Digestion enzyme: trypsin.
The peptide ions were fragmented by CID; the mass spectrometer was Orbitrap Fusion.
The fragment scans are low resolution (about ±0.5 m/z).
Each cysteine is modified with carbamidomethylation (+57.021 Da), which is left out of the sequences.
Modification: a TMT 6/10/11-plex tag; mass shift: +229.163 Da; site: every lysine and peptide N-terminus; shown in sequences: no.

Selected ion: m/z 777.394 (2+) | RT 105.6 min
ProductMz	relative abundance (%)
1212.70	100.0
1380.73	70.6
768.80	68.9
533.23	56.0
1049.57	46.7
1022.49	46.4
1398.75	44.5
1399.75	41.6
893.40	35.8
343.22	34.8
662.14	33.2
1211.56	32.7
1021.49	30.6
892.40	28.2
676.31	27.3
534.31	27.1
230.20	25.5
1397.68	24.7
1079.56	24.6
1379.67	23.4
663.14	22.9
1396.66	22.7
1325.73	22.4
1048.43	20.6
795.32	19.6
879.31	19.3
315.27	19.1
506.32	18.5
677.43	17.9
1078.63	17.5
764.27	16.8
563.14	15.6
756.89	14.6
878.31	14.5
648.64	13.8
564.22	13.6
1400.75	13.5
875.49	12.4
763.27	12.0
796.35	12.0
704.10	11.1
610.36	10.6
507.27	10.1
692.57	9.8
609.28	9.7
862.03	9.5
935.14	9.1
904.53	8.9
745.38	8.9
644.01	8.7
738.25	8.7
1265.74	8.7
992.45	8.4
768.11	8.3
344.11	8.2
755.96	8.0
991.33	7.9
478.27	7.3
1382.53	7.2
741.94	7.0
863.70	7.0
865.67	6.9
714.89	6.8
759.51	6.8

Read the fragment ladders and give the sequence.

From precursor m/z 777.394 and charge 2+, the neutral mass comes to 1552.773 Da.

Series: y; read from: C-terminus; start: water plus a proton (19.018):
y? 533.23: +514.21 = an unresolved gap
y? 662.14: +128.91 = E
y? 878.31: +216.17 = a gap that could be D + T, or E + S
y? 991.33: +113.02 = L/I
y? 1048.43: +57.10 = G
y? 1211.56: +163.13 = Y
Last y -> MH+ (whole peptide): 342.22 = L/I with the terminal +229.16

b series, read from the N-terminus, starting from a proton (1.007):
b1 343.22: +342.21 = L/I with the terminal +229.16
b2 506.32: +163.10 = Y
b4 676.31: +169.99 = a gap that could be A + V, or G + L/I
b5 763.27: +86.96 = S
b6 892.40: +129.13 = E
b7 1021.49: +129.09 = E
b8 1078.63: +57.14 = G
b10 1379.67: +301.04 = a gap that could be D + W
How far from the last b ion to MH+ minus water? 156.10 = R

That gives LYGLSEEG(301.04 Da)R; these steps do not settle the rest. Leu and Ile weigh the same, so both are written L.

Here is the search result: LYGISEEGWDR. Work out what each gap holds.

Gap 301.04 -> WD (301.106)
Total: 1552.772 Da calculated, 1552.773 Da from the precursor.

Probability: 99%
Peak identities: y4 = 533.23; y5 = 662.14; y7 = 878.31; y8 = 991.33; y9 = 1048.43; y10 = 1211.56; b1 = 343.22; b2 = 506.32; b4 = 676.31; b5 = 763.27; b6 = 892.40; b7 = 1021.49; b8 = 1078.63; b10 = 1379.67; b5-H2O = 745.38; a1 = 315.27; a2 = 478.27